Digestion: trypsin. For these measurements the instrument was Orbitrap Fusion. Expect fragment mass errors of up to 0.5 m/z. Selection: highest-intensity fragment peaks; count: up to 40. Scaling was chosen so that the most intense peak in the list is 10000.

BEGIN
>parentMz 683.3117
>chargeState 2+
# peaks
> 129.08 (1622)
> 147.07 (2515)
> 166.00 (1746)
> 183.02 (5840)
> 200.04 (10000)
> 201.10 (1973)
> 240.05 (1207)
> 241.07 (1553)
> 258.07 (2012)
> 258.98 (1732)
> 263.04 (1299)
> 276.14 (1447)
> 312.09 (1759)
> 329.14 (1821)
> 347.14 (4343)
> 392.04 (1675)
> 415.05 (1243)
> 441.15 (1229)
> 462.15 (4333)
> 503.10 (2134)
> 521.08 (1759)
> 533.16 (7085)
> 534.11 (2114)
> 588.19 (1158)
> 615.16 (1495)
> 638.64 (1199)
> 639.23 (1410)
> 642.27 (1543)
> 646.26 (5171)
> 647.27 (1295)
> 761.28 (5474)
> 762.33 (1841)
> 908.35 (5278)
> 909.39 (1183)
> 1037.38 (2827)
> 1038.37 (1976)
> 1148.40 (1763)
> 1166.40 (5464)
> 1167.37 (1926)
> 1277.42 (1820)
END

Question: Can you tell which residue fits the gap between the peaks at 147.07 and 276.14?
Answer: A gap of 129.07 fits glutamate (E), residue mass 129.04.

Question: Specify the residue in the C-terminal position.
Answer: K, that is, lysine.

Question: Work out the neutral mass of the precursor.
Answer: It comes to 1364.609 Da, via (m/z − 1.00728) × 2.

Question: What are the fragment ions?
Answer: y1 +K = 147.07; y2 +E = 276.14; y3 +A = 347.14; y4 +D = 462.15; y5 +A = 533.16; y6 +I = 646.26; y7 +D = 761.28; y8 +F = 908.35; y9 +E = 1037.38; y10 +E = 1166.40; b2 +AQ = 200.04; y1-18 = 129.08; y2-18 = 258.07; y10-18 = 1148.40; y11-17 = 1277.42; b2-17 = 183.02; b3-17 = 312.09; b4-17 = 441.15; b5-17 = 588.19; b3 or y3-18 = 329.14; y5+i = 534.11; y6+i = 647.27; y7+i = 762.33; y8+i = 909.39; y9+i = 1038.37; y10+i = 1167.37

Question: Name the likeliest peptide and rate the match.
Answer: {"AQEEFDIADAEK": "99%"}

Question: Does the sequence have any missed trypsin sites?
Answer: No site was missed.

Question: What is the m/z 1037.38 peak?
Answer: m/z 1037.38 is y9: the last 9 residues (EFDIADAEK), charge 1+.

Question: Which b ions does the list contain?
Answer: b2.